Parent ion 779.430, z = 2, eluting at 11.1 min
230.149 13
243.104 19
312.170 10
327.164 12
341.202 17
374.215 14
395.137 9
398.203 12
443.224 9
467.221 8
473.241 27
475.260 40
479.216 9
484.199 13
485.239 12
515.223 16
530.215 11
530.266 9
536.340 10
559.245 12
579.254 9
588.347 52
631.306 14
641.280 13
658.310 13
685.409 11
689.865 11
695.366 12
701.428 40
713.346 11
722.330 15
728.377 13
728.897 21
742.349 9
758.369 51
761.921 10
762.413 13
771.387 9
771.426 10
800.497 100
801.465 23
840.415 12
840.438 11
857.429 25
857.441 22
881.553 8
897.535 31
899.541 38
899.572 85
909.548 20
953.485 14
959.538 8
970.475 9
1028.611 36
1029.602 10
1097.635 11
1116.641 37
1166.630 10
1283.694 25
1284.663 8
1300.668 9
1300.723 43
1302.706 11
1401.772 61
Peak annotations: {"a2": 230.149, "y4": 374.215, "b4": 443.224, "y5": 475.260, "b5": 530.266, "y6": 588.347, "b6-H2O": 641.280, "y7": 701.428, "b7": 758.369, "y8": 800.497, "b8-NH3": 840.415, "b8": 857.441, "y9-H2O": 881.553, "y9": 899.572, "b9-NH3": 953.485, "y10": 1028.611, "y11-H2O": 1097.635, "b11-H2O": 1166.630, "y13-NH3": 1283.694, "y13": 1300.723, "y14": 1401.772}
Putative peptide: [+57.0215]-VTANSEVVIITAGAR
Probability: 0.85
Lower-ranked matches: none close
Modifications: carbamidomethylation on the N-terminus
Chemical formula: C66H116N20O23
Calculated monoisotopic mass: 1556.8522 Da
Bonds covered: 10 of 14
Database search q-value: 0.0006
Protein's organism: Mus musculus

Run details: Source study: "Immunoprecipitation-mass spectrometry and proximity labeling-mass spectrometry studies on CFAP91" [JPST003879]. The material is from Mus musculus. Peptides were generated by digestion with trypsin.